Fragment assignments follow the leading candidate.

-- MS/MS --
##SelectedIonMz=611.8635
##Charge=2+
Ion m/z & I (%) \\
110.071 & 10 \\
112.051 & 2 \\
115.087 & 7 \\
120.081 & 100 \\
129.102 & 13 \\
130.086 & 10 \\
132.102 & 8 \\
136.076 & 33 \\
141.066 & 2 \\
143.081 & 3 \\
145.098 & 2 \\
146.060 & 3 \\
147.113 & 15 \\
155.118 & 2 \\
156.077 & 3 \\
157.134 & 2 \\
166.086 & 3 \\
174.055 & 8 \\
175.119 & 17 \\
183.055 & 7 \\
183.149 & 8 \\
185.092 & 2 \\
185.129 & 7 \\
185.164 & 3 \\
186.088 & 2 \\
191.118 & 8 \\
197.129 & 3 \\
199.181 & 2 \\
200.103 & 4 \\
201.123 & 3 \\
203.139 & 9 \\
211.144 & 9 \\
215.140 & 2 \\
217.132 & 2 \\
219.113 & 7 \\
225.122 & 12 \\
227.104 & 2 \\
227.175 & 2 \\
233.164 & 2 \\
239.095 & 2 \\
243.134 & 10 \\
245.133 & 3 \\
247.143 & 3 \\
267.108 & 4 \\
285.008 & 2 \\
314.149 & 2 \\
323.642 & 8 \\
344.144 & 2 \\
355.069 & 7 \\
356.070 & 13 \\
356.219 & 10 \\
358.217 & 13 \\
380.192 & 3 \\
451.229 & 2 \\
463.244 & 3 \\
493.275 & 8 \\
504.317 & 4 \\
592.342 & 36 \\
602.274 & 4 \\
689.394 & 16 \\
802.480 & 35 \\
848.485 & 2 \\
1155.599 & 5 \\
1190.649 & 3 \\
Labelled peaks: immonium H = 110.071, internal-AA-28 = 115.087, immonium F = 120.081, y1 = 132.102, internal-AA = 143.081, internal-PL-28 = 183.149, y2-18 = 185.129, internal-FA-28 = 191.118, internal-VP = 197.129, internal-LL-28 = 199.181, y2 = 203.139, internal-PL = 211.144, internal-EL-28 = 215.140, internal-FA = 219.113, internal-EL-18 = 225.122, internal-LL = 227.175, internal-EL = 243.134, b2 = 267.108, internal-ELL = 356.219, b3 = 380.192, b4 = 493.275, b5 = 592.342, b6 = 689.394, b7 = 802.480
Likeliest peptide: HELLVPLFAAL (very high)
Modifications: none | Chemical formula: C60H95N13O14 | Mass error: +0.2 ppm | From protein: Protein MON2 homolog (LOC118280684, A0A9R0DYX7) | Organism: Spodoptera frugiperda | Neutral mass: 1221.712 Da

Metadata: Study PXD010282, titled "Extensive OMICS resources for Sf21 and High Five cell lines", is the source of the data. Species listed for the study: Spodoptera frugiperda and Trichoplusia ni. Sample details: strain: Sf21; material: cells; extract: tryptic peptides, high pH reversed-phase prefractionated; method: MaxQuant Andromeda peak list, HCD FTMS. Proteolysis was carried out with trypsin. These are deconvoluted peaks, so an ion of higher charge, the precursor included, can appear at its 1+ m/z.